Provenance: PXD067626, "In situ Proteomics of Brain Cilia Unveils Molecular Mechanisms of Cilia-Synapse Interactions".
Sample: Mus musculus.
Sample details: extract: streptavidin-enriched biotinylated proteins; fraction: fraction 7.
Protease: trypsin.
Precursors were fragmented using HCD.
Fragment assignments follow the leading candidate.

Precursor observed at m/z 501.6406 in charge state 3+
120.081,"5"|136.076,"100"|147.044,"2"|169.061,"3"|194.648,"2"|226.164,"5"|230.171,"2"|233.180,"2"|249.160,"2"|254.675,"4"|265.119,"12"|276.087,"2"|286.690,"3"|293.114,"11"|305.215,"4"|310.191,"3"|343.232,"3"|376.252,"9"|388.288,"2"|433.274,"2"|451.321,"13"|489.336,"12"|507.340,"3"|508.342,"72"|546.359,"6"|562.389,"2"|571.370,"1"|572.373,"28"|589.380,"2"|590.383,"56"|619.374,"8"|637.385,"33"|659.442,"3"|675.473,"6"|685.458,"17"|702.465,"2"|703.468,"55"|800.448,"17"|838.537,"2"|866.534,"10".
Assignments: y1 +K[TMTpro] 451.321, y1²⁺ 226.164, y2 +G 508.342, y2²⁺ 254.675, y3 +E 637.385, y4 +Y 800.448, b1 +[TMTpro]-A 376.252, b2 +L 489.336, b3 +T 590.383, b4 +I 703.468, b5 +Y 866.534, y3-H2O 619.374, y3-H2O²⁺ 310.191, b3-H2O 572.373, b4-H2O 685.458, a3 562.389, a4 675.473, a5 838.537, internal YE-CO 265.119, internal YE 293.114, Imm-Y 136.076, intact tag 305.215
Peptide candidates:
* [TMTpro]-ALTIYEGK[TMTpro], near certain
Modifications: a TMTpro tag on the N-terminus and a TMTpro tag on K8
Formula: C57[13C]14H117N11[15N]4O19
Precursor error: -0.1 ppm
Matched intensity: 91%
Backbone bonds with an ion: 7 of 7
Species: Mus musculus
Measured neutral mass: 1501.900 Da
Specificity: one end was not made by the enzyme